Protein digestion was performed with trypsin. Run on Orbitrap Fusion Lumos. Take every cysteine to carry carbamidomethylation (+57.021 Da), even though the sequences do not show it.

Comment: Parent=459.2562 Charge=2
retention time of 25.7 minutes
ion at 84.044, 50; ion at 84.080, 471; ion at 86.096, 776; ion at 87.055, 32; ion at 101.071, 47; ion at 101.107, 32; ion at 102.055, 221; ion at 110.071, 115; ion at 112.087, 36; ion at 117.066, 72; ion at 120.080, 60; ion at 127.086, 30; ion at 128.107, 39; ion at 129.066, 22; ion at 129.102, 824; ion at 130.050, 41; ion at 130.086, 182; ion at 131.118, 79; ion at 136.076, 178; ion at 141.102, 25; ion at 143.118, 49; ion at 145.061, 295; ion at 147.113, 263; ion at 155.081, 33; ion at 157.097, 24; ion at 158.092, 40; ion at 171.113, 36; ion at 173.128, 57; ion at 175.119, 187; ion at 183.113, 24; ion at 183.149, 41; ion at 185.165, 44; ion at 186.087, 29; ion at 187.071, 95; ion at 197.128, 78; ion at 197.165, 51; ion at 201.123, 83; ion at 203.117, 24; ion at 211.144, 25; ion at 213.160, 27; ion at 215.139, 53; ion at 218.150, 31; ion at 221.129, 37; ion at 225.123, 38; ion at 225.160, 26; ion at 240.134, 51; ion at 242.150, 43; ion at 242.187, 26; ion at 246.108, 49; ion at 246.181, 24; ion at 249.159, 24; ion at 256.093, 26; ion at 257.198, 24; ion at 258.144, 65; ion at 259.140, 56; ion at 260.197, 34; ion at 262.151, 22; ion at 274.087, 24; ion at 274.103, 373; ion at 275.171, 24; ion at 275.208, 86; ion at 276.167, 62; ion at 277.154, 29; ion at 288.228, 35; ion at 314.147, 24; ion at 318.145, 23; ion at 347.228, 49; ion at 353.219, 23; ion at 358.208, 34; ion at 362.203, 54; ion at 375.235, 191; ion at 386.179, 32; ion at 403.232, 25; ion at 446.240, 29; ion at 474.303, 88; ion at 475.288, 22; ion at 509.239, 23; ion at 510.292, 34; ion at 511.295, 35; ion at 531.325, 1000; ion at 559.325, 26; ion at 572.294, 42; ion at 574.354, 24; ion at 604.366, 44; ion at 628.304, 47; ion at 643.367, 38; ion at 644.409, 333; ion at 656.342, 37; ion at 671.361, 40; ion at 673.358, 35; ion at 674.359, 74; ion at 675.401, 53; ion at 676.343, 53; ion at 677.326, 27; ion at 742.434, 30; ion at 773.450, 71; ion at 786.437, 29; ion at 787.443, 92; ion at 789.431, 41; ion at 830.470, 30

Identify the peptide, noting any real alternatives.
SGEIGVVTR (99%)

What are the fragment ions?
84.04: imm E-H2O, 86.10: imm L/I, 102.06: imm E, 112.09: imm R-NH3, 117.07: a2, 129.10: internal GV-CO, 143.12: internal IG-CO, 145.06: b2, 157.10: internal GV, 158.09: y1-NH3, 171.11: internal IG, 173.13: internal VT-CO, 175.12: y1, 183.11: internal VT-H2O, 187.07: internal GE, 201.12: internal VT, 246.11: a3, 256.09: b3-H2O, 259.14: y2-NH3, 274.10: b3, 276.17: y2, 358.21: y3-NH3, 375.24: y3, 474.30: y4, 531.33: y5, 644.41: y6, 773.45: y7, 830.47: y8
Likely also present: KLYYSIK, 2+, precursor 457.77. Ions: 147.11: y1, 242.19: b2, 260.20: y2, 347.23: y3, 510.29: y4, 673.36: y5, 786.44: y6